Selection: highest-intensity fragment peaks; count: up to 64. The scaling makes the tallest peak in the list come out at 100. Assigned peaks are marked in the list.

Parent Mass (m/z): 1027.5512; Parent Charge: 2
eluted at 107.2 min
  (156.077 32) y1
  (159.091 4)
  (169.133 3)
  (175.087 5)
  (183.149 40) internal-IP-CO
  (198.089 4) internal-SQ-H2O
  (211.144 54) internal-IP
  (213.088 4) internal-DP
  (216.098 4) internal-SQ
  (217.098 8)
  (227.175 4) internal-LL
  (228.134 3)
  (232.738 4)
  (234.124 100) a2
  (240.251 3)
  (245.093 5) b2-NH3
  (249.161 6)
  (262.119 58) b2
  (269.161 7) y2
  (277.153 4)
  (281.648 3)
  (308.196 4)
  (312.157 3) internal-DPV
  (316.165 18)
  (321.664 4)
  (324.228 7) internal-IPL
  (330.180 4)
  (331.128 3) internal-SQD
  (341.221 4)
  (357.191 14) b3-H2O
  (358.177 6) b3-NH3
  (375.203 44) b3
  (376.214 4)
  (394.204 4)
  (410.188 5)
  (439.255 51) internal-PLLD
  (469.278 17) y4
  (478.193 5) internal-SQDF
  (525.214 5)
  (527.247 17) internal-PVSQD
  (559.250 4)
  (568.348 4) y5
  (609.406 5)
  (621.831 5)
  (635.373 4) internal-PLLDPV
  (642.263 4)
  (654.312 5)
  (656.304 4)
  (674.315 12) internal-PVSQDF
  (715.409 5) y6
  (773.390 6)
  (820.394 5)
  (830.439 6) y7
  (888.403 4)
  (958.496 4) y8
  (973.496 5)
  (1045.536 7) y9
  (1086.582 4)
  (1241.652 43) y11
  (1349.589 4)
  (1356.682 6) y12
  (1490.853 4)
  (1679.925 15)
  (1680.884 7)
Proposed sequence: NFIPLLDPVSQDFVSLLH
Confidence: 99%
Theoretical neutral mass: 2053.0884 Da; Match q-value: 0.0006; Source protein: Cholesterol side-chain cleavage enzyme, mitochondrial (CYP11A1, O46515); Protein positions: 166-183; Measured neutral mass: 2053.088 Da; Residues the ladder does not order: N1-F2, P4-L6, P8-V9, S15-L16

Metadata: The specimen is from Equus caballus. Protease used: trypsin. The technique used to fragment the peptides was HCD.